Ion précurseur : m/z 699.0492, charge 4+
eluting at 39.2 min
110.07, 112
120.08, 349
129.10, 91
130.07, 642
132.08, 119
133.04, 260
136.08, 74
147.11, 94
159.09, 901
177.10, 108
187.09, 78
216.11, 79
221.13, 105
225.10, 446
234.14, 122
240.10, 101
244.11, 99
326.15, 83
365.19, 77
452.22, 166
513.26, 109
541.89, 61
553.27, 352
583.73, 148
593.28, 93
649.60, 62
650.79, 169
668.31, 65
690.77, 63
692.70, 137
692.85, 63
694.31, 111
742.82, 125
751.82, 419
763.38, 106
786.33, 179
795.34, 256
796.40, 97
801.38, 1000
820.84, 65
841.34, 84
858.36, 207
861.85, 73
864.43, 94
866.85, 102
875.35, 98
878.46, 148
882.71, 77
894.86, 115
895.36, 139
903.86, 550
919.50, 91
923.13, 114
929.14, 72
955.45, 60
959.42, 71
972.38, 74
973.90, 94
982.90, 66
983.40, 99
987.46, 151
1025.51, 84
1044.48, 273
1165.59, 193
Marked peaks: 147.11 is y1+ +K, 234.14 is y2+ +S, 365.19 is y3+ +M, 452.22 is y4+ +S, 553.27 is y5+ +T, 801.38 is y7+ +TF, 987.46 is y8+ +W, 1044.48 is y9+ +G, 225.10 is b2+ +SH, 326.15 is b3+ +T, 668.31 is b6+ +GER, 1025.51 is b9+ +PFI, 513.26 is b9++, 593.28 is b10++ +C[+57.0215], 650.79 is b11++ +D, 694.31 is b12++ +S, 751.82 is b13++ +D, 795.34 is b14++ +S, 875.35 is b15++ +C[+57.0215], 903.86 is b16++ +G, 129.10 is y1-H2O+, 742.82 is b13-H2O++, 786.33 is b14-H2O++, 894.86 is b16-H2O++, 216.11 is internal-GW-CO, 244.11 is internal-GW, 110.07 is H immonium, 120.08 is F immonium, 133.04 is C(cam) immonium, 159.09 is W immonium, 895.36 is b16-H2O++ iso1
Top candidate: SHTGERPFIC[+57.0215]DSDSC[+57.0215]GWTFTSMSK (confident)
Monoisotopic mass: 2792.1629 Da; Error: +1.7 ppm; Backbone bonds with an ion: 17 of 23; Protein: Zinc finger protein ZXDC (ZXDC, Q2QGD7); Species: Homo sapiens; Measured neutral mass: 2792.168 Da

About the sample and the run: Sample species: Homo sapiens. Recorded for this sample: strain: U2OS; material: cells; method: Q Exactive HF; fraction: F5. Digest: trypsin. Fragmentation method: HCD.